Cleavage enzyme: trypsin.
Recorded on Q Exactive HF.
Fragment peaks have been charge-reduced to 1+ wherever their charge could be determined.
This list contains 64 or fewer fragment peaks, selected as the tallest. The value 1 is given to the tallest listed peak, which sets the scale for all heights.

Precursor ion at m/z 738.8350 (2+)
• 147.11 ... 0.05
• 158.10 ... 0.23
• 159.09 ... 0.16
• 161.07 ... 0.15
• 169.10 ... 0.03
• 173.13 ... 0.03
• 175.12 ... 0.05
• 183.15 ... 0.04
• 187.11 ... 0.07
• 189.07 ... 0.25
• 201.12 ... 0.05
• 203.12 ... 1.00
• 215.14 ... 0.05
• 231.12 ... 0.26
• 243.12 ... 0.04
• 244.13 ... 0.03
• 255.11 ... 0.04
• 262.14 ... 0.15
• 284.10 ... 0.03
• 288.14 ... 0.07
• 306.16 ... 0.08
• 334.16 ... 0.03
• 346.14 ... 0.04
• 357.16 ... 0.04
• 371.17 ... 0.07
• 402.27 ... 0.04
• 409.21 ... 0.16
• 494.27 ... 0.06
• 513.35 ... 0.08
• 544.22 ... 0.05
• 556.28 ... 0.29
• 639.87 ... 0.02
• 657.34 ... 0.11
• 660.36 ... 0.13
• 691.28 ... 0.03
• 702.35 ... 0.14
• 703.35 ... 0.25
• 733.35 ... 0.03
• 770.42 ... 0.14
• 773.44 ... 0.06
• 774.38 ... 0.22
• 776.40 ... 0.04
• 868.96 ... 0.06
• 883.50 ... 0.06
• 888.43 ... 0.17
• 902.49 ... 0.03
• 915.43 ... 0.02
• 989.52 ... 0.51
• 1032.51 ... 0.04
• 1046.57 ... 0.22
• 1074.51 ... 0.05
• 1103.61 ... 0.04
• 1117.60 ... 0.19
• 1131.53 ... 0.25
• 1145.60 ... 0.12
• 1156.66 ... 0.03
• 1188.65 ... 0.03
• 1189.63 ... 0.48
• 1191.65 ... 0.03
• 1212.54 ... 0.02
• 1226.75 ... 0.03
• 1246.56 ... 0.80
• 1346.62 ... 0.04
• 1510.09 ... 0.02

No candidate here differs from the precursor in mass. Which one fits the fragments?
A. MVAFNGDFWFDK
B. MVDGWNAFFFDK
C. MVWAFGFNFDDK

Choice B, MVDGWNAFFFDK. Tally of matched b and y ions: 5 for A, 12 for B and 4 for C.

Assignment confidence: confident
What each peak is:
y1	147.11
imm(W)	159.09
a2	203.12
b2	231.12
y2-H2O	244.13
y2	262.14
b3	346.14
y3	409.21
y4	556.28
y5	703.35
y6	774.38
y7	888.43
y8	1074.51
y9	1131.53
y10	1246.56